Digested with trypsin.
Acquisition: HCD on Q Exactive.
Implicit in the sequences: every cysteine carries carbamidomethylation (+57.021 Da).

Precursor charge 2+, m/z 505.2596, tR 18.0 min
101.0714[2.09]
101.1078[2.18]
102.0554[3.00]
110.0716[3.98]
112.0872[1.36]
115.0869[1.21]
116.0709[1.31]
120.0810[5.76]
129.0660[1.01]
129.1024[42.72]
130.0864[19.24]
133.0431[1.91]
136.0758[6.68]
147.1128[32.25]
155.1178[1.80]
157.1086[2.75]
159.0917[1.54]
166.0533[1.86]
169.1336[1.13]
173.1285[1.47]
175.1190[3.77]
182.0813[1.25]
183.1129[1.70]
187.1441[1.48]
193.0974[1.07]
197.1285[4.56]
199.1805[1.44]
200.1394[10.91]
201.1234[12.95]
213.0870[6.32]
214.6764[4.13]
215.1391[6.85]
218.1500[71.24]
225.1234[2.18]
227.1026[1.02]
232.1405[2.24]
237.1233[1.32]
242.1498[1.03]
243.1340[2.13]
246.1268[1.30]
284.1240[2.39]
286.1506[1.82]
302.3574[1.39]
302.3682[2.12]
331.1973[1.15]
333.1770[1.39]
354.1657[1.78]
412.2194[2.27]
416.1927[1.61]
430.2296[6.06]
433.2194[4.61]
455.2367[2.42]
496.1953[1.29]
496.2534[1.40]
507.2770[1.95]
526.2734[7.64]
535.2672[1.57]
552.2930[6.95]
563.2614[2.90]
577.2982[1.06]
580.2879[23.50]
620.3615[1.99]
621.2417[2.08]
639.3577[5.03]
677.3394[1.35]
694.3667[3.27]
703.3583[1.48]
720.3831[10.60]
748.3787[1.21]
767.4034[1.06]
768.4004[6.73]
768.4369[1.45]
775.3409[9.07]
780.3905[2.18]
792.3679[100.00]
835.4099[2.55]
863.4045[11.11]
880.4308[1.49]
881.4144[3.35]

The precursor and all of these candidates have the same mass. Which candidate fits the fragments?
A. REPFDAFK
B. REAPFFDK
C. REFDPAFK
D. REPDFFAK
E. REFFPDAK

Option E, REFFPDAK. b and y ions matched in the spectrum: 3 for A, 4 for B, 5 for C, 5 for D and 11 for E.

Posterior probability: 99%
Interpreted peaks: y1 +K = 147.1128; y2 +A = 218.1500; y3 +D = 333.1770; y4 +P = 430.2296; y5 +F = 577.2982; b2 +RE = 286.1506; b3 +F = 433.2194; b4 +F = 580.2879; b5 +P = 677.3394; b6 +D = 792.3679; b7 +A = 863.4045; y1-18 = 129.1024; y1-17 = 130.0864; y2-18 = 200.1394; y2-17 = 201.1234; y4-18 = 412.2194; b3-17 = 416.1927; b4-17 = 563.2614; b6-17 = 775.3409; a4 = 552.2930; a7 = 835.4099; parent-18^2 = 496.2534; int(PD) = 213.0870; int(PDA) = 284.1240; immonium K = 101.1078; immonium E = 102.0554; immonium R-17 = 112.0872; immonium F = 120.0810